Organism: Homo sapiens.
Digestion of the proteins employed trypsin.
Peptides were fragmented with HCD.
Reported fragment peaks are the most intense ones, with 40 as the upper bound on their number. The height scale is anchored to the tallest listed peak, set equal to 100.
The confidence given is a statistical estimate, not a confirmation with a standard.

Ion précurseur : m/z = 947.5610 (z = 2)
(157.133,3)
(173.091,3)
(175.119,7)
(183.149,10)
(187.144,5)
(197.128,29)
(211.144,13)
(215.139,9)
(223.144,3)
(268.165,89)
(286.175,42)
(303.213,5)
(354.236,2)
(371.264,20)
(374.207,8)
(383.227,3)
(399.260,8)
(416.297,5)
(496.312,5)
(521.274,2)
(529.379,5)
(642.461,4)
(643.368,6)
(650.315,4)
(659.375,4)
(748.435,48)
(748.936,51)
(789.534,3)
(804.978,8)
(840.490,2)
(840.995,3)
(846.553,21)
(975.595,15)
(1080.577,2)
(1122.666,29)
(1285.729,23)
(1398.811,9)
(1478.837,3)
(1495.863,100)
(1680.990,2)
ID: ITALPLYFEGFLLIKR [99%]
Molecular formula: C94H148N20O21 | Precursor error: -2.8 ppm | Backbone bonds with an ion: 14 of 15 | From protein: Signal-transducing adaptor protein 1 (STAP1, Q9ULZ2) | Residues: 21-36 | Taxon: Homo sapiens | Precursor neutral mass: 1893.107 Da | Order not shown by the fragments: I1-T2
Ions assigned:
| m/z | ion |
|---|---|
| 1495.863 | y12 |
| 268.165 | b3-H2O |
| 748.936 | y12++ 13C |
| 748.435 | y12++ |
| 286.175 | b3 |
| 197.128 | b2-H2O |
| 1122.666 | y9 |
| 1285.729 | y10 |
| 846.553 | y7 |
| 371.264 | a4 |
| 975.595 | y8 |
| 211.144 | LP internal |
| 183.149 | LP-CO internal |
| 215.139 | b2 |
| 1398.811 | y11 |
| 399.260 | b4 |
| 374.207 | PLY internal |
| 804.978 | y13++ |
| 175.119 | y1 |
| 643.368 | y10++ |
| 416.297 | y3 |
| 303.213 | y2 |
| 496.312 | b5 |
| 187.144 | a2 |
| 529.379 | y4 |
| 650.315 | PLYFE internal |
| 642.461 | y5 |
| 1478.837 | b13 |
| 383.227 | TALP internal |
| 840.995 | y14++ 13C |
| 789.534 | y6 |
| 173.091 | TA internal |
| 840.490 | y14++ |
| 521.274 | PLYF internal |